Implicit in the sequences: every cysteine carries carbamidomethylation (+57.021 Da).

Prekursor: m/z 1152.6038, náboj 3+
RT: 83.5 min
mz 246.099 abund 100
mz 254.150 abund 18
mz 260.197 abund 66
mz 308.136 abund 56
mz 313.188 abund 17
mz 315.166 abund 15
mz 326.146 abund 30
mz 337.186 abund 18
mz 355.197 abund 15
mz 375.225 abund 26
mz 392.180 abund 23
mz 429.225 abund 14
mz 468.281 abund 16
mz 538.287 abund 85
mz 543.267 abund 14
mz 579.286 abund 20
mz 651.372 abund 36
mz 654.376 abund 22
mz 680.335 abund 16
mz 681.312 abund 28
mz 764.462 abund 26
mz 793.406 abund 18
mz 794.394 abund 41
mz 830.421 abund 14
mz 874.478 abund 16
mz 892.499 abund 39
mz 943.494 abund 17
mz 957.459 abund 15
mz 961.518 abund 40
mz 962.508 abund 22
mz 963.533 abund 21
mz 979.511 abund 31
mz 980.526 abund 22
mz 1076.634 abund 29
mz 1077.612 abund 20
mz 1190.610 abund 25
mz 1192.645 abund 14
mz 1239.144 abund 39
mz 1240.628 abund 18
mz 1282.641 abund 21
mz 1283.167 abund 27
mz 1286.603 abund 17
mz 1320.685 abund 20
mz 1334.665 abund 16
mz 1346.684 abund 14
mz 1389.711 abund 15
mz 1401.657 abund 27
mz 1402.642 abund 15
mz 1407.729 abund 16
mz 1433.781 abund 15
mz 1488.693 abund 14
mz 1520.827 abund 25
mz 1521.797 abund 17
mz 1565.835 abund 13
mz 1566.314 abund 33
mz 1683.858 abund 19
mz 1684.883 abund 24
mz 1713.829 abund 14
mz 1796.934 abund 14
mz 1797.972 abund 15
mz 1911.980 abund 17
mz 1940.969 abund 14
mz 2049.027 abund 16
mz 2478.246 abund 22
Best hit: HSTPGVTLVSPPPHHDIYSIEDLAQLIYDLK (99%)
PTMs: none; Chemical formula: C158H243N39O48; Precursor error: +3.6 ppm; Bonds covered: 22 of 30; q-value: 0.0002; Stretches of unproven order: H1-T3, P4-V6, P12-H14, E21-D22, L30-K31
Ions assigned: 260.197 y2; 375.225 y3; 538.287 y4; 651.372 y5; 764.462 y6; 963.533 y8; 1076.634 y9; 1320.685 y11; 1433.781 y12; 1520.827 y13; 1683.858 y14; 1796.934 y15; 1911.980 y16; 2049.027 y17; 1190.610 y20²⁺; 1239.144 y21²⁺; 1565.835 y28²⁺; 326.146 b3; 579.286 b6; 680.335 b7; 793.406 b8; 892.499 b9; 979.511 b10; 1407.729 b14; 830.421 b16²⁺; 1282.641 b24²⁺; 1346.684 b25²⁺; 308.136 b3-H2O; 874.478 b9-H2O; 961.518 b10-H2O; 1389.711 b14-H2O; 254.150 int(PGV); 313.188 int(LAQ); 355.197 int(TPGV); 392.180 int(DIY); 429.225 int(PPPH); 468.281 int(PGVTL); 681.312 int(PPPHHD)

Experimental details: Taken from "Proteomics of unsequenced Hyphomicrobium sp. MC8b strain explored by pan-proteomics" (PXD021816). Species: Hyphomicrobium sp. MC8b. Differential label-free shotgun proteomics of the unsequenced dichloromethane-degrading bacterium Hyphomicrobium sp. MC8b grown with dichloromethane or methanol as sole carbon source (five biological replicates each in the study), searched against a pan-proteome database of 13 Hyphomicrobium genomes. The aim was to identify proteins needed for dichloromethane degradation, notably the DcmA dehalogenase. Cell pellets lysed in LDS buffer with bead beating; short SDS-PAGE, single gel band in-gel trypsin digestion; nanoLC C18 90-min gradient on Q Exactive HF, Top20 data-dependent HCD, label-free quantification. Conditions of this sample: strain: MC8b; material: cells; medium: mineral minimal medium; time: exponential phase; genome: PRJEB40967. For digestion, trypsin was used. Instrument | Q Exactive HF.